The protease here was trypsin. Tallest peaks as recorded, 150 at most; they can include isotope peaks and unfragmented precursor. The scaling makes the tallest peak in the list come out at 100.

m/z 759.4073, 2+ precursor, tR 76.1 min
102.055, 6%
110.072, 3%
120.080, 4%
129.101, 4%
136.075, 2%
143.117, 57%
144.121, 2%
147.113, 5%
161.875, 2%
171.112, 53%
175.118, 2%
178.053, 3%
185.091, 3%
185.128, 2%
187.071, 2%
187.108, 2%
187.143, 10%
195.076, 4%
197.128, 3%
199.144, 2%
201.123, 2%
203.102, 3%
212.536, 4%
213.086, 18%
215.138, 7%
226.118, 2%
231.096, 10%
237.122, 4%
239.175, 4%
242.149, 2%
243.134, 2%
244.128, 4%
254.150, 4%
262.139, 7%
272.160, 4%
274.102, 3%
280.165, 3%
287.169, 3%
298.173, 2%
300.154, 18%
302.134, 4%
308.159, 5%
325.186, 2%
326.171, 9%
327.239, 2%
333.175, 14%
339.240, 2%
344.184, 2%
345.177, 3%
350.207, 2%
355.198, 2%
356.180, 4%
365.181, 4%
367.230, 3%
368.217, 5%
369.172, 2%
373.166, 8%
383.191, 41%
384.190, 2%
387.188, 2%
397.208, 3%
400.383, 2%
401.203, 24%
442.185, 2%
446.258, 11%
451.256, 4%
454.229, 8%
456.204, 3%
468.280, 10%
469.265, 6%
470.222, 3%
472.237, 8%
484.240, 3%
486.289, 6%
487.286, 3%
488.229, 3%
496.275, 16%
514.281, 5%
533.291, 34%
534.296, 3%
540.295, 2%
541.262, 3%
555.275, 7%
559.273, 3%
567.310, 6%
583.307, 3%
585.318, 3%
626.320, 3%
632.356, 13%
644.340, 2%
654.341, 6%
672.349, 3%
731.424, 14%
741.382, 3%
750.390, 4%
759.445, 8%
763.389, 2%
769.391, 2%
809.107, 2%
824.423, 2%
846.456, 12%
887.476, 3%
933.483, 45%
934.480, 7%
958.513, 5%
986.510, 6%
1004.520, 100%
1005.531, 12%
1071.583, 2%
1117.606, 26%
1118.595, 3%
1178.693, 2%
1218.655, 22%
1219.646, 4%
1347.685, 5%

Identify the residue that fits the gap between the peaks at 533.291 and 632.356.
A residue mass of 99.068, that of valine (V), matches the observed gap of 99.065.

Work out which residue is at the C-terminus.
K, that is, lysine.

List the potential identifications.
  GLETIASDVVSLAS(+27.99)K: fairly high

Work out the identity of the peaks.
| m/z | ion |
|---|---|
| 147.11 | y1 |
| 262.14 | y2 |
| 333.18 | y3 |
| 446.26 | y4 |
| 533.29 | y5 |
| 632.36 | y6 |
| 731.42 | y7 |
| 846.46 | y8 |
| 933.48 | y9 |
| 1004.52 | y10 |
| 1117.61 | y11 |
| 1218.66 | y12 |
| 1347.69 | y13 |
| 171.11 | b2 |
| 300.15 | b3 |
| 401.20 | b4 |
| 514.28 | b5 |
| 585.32 | b6 |
| 672.35 | b7 |
| 129.10 | y1-H2O |
| 244.13 | y2-H2O |
| 986.51 | y10-H2O |
| 383.19 | b4-H2O |
| 496.28 | b5-H2O |
| 567.31 | b6-H2O |
| 654.34 | b7-H2O |
| 143.12 | a2 |
| 272.16 | a3 |
| 486.29 | a5 |
| 750.39 | prec-H2O++ |
| 185.13 | IA internal |
| 187.07 | AS(+27.99) internal |
| 187.11 | VS internal |
| 187.14 | TI-CO internal |
| 197.13 | TI-H2O internal |
| 199.14 | VV internal |
| 201.12 | SL internal |
| 203.10 | ET-CO internal |
| 213.09 | ET-H2O internal |
| 215.14 | TI internal |
| 231.10 | ET internal |
| 243.13 | LE internal |
| 274.10 | ASD internal |
| 302.13 | SDV internal |
| 326.17 | LET-H2O internal |
| 344.18 | LET internal |
| 373.17 | ASDV internal |
| 387.19 | IASD internal |
| 102.06 | Imm-E |
| 144.12 | a2 iso1 |
| 384.19 | b4-H2O iso1 |
| 487.29 | a5 iso1 |
| 534.30 | y5 iso1 |
| 934.48 | y9 iso1 |
| 1005.53 | y10 iso1 |
| 1118.60 | y11 iso1 |
| 1219.65 | y12 iso1 |

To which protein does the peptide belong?
Dihydrolipoyllysine-residue acetyltransferase component of pyruvate dehydrogenase complex, mitochondrial (Dlat, Q8BMF4, Mus musculus), residues 528 to 542 (not unique: other genes encoding it, 1).